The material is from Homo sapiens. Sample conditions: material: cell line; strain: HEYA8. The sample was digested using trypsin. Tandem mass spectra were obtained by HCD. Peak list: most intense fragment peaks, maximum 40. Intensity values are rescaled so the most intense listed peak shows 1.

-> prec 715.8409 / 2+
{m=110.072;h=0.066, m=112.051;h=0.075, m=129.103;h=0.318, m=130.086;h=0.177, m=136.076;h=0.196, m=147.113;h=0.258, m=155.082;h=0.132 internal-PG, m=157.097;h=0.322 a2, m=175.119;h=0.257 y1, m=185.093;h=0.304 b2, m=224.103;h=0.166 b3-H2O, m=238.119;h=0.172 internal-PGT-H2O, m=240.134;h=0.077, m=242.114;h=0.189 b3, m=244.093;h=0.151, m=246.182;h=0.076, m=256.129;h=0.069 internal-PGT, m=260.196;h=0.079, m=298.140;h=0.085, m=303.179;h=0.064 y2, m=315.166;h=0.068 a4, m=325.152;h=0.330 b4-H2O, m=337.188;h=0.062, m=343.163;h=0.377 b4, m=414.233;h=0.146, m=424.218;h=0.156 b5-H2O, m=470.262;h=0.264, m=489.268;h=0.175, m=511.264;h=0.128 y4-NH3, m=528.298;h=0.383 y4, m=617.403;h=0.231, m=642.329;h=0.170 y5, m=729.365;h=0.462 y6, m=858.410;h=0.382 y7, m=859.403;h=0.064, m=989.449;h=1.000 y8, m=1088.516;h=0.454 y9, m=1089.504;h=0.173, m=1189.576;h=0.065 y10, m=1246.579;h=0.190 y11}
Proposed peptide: SPGTVMESNPQQR 0.99
Calculated mass: 1429.6620 Da | Precursor mass error: +3.7 ppm | Share of listed intensity explained: 69% | Cleavages seen: 10 of 12 | Protein: Microtubule-associated serine/threonine-protein kinase 4 (MAST4, O15021) | Organism: Homo sapiens